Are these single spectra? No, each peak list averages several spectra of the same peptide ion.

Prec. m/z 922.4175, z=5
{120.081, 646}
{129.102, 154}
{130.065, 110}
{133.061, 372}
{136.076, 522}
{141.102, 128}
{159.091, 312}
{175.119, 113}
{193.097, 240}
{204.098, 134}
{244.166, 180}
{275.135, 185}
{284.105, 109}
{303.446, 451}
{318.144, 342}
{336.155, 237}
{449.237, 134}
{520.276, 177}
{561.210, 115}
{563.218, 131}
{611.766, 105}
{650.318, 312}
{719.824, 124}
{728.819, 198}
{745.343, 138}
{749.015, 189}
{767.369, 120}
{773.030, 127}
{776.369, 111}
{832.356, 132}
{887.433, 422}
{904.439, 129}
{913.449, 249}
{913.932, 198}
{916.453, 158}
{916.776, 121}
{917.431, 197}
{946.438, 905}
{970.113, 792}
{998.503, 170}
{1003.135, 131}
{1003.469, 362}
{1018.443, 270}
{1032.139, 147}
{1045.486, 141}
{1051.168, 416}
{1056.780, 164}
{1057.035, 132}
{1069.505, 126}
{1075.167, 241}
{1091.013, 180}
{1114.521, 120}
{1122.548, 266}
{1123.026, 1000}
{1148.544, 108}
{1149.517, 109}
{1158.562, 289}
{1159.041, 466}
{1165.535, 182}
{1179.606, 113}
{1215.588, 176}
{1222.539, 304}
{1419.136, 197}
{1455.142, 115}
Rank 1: MRNDIDSWFGYAGSVAPSDIYN(+0.98)LDRSDFDFGAHPNPSGPYR [fairly high]
Modifications: deamidation on N22; Elemental formula: C205H287N55O66S; Intensity explained: 39%; Backbone bonds with an ion: 12 of 40
Matched peaks:
175.119 → y1 +R
887.433 → y8
650.318 → y12^2
1455.142 → y26^2
1003.469 → y27^3 +V
1075.167 → y30^3 +AGS
1148.544 → y32^3 +GY
745.343 → b6
832.356 → b7 +S
1018.443 → b8 +W
1165.535 → b9 +F
1222.539 → b10 +G
611.766 → b10^2
728.819 → b12^2 +YA
1123.026 → y20-H2O^2
719.824 → b12-H2O^2
318.144 → GPY internal
120.081 → Imm-F
136.076 → Imm-Y
159.091 → Imm-W

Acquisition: Species sampled: Escherichia coli. Peptides were fragmented with HCD.